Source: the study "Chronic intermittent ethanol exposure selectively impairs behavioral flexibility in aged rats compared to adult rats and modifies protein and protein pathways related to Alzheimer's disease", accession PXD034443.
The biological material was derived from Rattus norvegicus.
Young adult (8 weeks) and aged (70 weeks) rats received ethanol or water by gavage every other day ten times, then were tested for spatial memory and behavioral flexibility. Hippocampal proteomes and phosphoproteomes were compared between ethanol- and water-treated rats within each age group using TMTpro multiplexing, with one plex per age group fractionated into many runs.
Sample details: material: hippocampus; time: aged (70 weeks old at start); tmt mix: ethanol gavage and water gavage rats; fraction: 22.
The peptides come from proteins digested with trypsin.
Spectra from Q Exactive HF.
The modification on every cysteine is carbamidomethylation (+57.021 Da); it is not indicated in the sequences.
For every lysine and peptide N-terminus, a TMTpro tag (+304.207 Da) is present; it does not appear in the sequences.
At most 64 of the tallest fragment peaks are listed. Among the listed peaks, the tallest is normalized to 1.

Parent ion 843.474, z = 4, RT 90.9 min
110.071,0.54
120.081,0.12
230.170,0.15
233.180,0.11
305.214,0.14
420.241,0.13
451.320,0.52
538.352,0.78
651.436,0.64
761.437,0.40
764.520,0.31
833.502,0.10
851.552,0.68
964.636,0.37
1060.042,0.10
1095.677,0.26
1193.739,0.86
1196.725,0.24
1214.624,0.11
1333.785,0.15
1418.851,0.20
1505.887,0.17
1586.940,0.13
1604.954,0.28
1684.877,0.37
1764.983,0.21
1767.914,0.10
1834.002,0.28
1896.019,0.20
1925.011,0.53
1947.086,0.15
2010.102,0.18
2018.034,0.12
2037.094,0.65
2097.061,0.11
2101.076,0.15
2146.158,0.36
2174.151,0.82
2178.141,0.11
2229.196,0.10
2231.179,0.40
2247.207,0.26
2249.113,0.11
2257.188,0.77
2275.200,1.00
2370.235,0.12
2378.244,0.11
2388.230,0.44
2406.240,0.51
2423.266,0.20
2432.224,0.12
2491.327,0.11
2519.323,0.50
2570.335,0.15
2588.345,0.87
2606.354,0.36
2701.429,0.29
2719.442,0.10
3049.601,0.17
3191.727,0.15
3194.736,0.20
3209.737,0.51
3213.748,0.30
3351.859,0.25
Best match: DILDKPQSVCCLHTMLSLLSK - 99%
Elemental formula: C129[13C]21H255N31[15N]6O42S3
Matched intensity: 38%
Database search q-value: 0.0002
Observed mass: 3369.867 Da
Peak identities: b5 (1193.739) | y2 (538.352) | y5 (851.552) | y3 (651.436) | imm. H (110.071) | b11 (1925.011) | y1 (451.320) | b4 (761.437) | y6 (964.636) | y4 (764.520) | b9 (1604.954) | y7 (1095.677) | y8 (1196.725) | b10 (1764.983) | b7 (1418.851) | b8 (1505.887) | y9 (1333.785) | cleaved tag (305.214) | b9-18 (1586.940) | b1 (420.241) | y16 (2178.141)